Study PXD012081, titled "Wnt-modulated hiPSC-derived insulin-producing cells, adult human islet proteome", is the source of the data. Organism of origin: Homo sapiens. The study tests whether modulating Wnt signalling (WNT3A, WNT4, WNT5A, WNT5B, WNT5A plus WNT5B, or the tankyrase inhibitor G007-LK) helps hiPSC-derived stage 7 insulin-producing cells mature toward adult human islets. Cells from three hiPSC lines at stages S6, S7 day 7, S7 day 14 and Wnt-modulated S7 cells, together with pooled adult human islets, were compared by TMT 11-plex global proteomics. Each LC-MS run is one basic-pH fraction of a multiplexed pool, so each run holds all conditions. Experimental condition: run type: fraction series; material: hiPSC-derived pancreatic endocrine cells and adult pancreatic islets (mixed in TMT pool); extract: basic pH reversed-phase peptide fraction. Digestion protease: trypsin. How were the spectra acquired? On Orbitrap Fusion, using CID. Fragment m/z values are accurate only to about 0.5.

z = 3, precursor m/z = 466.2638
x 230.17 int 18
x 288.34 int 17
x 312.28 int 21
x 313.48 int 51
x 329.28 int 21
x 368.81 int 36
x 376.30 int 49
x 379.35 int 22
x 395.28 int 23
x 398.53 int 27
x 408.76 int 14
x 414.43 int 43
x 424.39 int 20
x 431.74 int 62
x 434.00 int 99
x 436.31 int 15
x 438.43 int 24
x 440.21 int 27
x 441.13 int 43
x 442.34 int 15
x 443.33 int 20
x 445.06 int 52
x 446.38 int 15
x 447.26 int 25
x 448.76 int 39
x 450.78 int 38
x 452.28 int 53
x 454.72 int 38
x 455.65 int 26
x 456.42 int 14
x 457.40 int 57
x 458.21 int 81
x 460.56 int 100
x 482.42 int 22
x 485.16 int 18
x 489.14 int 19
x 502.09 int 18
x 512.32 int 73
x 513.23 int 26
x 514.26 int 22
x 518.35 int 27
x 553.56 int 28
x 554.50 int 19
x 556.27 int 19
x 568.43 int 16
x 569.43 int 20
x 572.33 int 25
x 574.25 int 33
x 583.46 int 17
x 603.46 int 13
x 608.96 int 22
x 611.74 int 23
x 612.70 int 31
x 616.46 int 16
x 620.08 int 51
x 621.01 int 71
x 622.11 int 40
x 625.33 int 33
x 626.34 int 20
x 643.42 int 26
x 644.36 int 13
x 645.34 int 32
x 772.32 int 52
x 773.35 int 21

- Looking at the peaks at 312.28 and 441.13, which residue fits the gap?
  The distance between the peaks is 128.85, which fits the residue mass of glutamate (E), 129.04.

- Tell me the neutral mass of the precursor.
  Subtract 1.00728 from the m/z and multiply the result by 3: 1395.770 Da.

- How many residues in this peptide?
  Length: 10 residues.

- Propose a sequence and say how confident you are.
  [+229.1629]-QLTAELAEHR, 0.99

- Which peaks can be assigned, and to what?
  y2 = 312.28; y3 = 441.13; y4 = 512.32; y5 = 625.33; y5^2+ = 313.48; b3 = 572.33; b4 = 643.42; b5 = 772.32; b9^2+ = 611.74; b6^2+ or a2 = 443.33; p-H2O^3+ = 460.56; y4 isotope = 513.23; b4 isotope = 644.36; b5 isotope = 773.35

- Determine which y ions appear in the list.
  y2, y3, y4 and y5.

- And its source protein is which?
  PH and SEC7 domain-containing protein 2 (PSD2, Q9BQI7), residues 669 to 678.

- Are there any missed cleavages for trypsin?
  Missed sites: 0.